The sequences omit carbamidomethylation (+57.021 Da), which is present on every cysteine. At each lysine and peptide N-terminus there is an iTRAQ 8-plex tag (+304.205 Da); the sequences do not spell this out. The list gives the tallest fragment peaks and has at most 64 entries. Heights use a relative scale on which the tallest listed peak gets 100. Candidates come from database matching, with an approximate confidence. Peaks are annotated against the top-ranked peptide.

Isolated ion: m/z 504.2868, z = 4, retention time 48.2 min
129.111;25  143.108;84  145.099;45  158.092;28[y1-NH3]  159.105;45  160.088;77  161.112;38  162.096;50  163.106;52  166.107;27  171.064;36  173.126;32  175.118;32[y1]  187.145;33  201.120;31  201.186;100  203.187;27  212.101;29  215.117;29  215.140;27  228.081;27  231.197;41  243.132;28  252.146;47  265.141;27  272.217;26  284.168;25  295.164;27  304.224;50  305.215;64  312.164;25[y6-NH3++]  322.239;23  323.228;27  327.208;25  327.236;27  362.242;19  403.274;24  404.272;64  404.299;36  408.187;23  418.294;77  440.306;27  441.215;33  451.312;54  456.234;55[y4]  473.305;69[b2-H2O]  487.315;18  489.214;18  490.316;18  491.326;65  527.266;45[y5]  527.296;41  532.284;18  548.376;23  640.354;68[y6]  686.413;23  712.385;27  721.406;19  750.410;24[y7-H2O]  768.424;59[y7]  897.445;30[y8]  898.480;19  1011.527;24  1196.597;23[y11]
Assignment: VSLTLADLEQLAGSHR [0.90]
PTMs: only the fixed ones; Formula: C80[13C]7H148N25[15N]O28; Precursor error: +1.0 ppm; Cleavages seen: 7 of 15

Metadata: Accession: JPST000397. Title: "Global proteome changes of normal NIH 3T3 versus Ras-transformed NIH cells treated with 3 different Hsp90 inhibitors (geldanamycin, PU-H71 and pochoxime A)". The sample derives from Mus musculus. Sample details: material: cultured fibroblast cells; time: 24 h treatment; medium: DMEM with 10% fetal bovine serum; mixed in run: normal NIH-3T3 and Ras-transformed NIH-3T3 cells treated with vehicle (DMSO), geldanamycin, PU-H71 or pochoxime A. For digestion, trypsin was used. Mass spectrometer used: TripleTOF 5600.